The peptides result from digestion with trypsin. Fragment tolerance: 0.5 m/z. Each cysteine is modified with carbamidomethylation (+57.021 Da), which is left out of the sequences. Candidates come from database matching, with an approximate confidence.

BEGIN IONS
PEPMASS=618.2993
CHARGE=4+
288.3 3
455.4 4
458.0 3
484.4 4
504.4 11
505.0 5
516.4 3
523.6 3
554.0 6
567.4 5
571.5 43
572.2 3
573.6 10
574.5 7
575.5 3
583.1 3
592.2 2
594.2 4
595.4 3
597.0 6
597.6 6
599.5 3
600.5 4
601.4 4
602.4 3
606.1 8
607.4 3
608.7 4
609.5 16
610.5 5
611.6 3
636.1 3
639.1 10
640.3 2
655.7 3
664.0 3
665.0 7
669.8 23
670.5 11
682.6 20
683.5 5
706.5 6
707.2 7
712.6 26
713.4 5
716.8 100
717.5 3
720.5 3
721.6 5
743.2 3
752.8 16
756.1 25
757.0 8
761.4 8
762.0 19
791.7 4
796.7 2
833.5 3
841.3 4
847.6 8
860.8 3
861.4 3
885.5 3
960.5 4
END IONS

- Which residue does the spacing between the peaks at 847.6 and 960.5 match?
  With a residue mass of 113.1, leucine or isoleucine (L/I) matches the gap of 112.9.

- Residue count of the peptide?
  Peptide length = 22 residues.

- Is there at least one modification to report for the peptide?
  No, nothing to report.

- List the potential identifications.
  STFQGNDPLFSGLVNEHHDLSR
Posterior probability: 99%
Alternatives: none in contention

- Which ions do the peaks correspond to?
  504.4 -> y8^2 or y13^3; 639.1 -> y11^2; 669.8 -> y18^3; 682.6 -> y12^2; 712.6 -> y19^3; 756.1 -> y13^2; 761.4 -> y20^3; 847.6 -> b8; 960.5 -> b9

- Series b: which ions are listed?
  b8 and b9.

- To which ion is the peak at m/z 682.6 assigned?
  Peak at m/z 682.6, assigned y12^2: the last 12 residues (SGLVNEHHDLSR), charge 2+.